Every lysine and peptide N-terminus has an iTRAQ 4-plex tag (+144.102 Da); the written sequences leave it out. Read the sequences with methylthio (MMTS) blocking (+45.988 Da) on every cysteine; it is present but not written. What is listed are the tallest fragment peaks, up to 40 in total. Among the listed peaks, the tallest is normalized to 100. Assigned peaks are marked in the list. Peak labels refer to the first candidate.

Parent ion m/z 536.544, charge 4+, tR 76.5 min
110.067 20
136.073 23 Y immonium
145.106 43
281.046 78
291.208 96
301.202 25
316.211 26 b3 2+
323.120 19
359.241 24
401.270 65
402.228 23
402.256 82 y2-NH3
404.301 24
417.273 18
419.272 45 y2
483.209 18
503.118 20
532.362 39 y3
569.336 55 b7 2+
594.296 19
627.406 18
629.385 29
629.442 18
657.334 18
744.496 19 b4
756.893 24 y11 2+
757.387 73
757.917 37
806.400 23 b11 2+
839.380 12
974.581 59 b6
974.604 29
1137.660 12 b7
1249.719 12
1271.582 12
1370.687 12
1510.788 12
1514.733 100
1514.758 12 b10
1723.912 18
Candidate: VDKITEYLCDPLQK [99%]
Calculated mass: 2142.1430 Da; Share of listed intensity explained: 32%; Precursor neutral mass: 2142.147 Da; Order taken from the database: V1-K3, T5-E6, L8-D10, Q13-K14

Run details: The specimen is from Arabidopsis thaliana. The sample: material: root; fraction: SCX fraction 48. Digestion of the proteins employed trypsin. Acquired on TripleTOF 5600.